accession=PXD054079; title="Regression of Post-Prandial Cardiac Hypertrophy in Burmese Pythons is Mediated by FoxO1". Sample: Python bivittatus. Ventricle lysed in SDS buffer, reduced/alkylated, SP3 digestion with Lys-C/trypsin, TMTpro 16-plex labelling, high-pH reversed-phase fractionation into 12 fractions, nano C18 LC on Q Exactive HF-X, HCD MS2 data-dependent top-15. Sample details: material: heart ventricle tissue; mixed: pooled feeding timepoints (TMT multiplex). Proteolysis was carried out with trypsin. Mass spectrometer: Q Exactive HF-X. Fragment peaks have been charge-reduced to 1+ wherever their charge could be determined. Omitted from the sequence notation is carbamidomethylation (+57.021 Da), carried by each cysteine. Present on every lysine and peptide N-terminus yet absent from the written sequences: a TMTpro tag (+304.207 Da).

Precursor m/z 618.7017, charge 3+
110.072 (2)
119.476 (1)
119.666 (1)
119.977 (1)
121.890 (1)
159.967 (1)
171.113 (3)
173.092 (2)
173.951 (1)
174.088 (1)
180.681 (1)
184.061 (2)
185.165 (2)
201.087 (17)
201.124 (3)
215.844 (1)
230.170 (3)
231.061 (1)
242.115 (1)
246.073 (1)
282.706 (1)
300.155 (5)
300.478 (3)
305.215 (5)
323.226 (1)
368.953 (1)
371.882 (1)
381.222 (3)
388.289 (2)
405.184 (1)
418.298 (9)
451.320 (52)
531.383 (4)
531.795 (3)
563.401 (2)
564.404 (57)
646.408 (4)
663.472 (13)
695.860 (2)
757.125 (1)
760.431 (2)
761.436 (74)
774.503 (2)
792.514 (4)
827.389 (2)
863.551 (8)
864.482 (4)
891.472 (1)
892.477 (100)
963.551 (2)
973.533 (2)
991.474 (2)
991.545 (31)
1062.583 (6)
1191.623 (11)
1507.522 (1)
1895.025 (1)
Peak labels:
ion	m/z
y1	451.320
y2	564.404
y2 2+	282.706
y3	663.472
y4	792.514
y5	863.551
b1	418.298
b2	531.383
b3	646.408
b4	761.436
b5	892.477
b6	991.545
b7	1062.583
b8	1191.623
y4-H2O	774.503
b6-H2O	973.533
a5	864.482
a6	963.551
internal VA	171.113
internal AQ(deam)-CO	173.092
internal AQ(deam)	201.087
internal DD	231.061
internal VAQ(deam)	300.155
whole tag	305.215
Proposed peptide: LIDDMVAQ(deam)VLK
Posterior probability: 99%
Theoretical neutral mass: 1853.0829 Da
Intensity explained: 88%
Bonds covered: 10 of 10
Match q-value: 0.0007
Species: Python bivittatus
Precursor neutral mass: 1853.083 Da
Order not shown by the fragments: none